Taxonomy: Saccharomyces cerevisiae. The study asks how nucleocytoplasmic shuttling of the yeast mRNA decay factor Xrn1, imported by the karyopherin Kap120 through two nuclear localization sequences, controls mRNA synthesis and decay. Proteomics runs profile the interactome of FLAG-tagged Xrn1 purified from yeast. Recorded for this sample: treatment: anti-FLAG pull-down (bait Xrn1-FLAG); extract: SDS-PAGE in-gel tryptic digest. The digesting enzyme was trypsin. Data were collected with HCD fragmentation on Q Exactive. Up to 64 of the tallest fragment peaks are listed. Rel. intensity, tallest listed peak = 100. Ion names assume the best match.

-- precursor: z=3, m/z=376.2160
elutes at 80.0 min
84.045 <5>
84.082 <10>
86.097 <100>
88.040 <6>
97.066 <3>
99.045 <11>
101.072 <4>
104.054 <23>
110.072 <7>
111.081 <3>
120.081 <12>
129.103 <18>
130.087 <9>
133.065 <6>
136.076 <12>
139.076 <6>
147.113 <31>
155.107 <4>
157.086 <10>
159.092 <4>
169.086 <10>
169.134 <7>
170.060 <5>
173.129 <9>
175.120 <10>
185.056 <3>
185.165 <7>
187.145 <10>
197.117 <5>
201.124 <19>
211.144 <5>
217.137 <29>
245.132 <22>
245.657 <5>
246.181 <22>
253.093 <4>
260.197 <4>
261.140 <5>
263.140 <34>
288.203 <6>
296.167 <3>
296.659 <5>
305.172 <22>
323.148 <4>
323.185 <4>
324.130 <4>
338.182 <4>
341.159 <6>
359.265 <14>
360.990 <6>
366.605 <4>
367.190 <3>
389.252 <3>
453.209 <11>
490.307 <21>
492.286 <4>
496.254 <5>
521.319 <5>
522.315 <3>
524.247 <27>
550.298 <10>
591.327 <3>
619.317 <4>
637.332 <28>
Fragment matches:
* 147.113 = y1+
* 246.181 = y2+
* 359.265 = y3+
* 490.307 = y4+
* 245.657 = y4++
* 201.124 = b2+
* 338.182 = b3+
* 453.209 = b4+
* 524.247 = b5+
* 637.332 = b6+
* 129.103 = y1-H2O+
* 130.087 = y1-NH3+
* 619.317 = b6-H2O+
* 173.129 = a2+
* 496.254 = a5+
* 217.137 = internal-IM-CO
* 245.132 = internal-IM
* 253.093 = internal-HD
* 324.130 = internal-HDA
* 84.082 = imm. K-NH3
* 86.097 = imm. L/I
* 88.040 = imm. D
* 104.054 = imm. M
* 110.072 = imm. H
ID: SLHDAIMIVK
Est. probability: 99%
Calculated monoisotopic mass: 1125.6216 Da | Precursor error: +4.0 ppm | Intensity explained: 61% | Cleavages seen: 8 of 9 | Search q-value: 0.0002 | Protein: T-complex protein 1 subunit eta (CCT7, P42943) | Observed mass: 1125.626 Da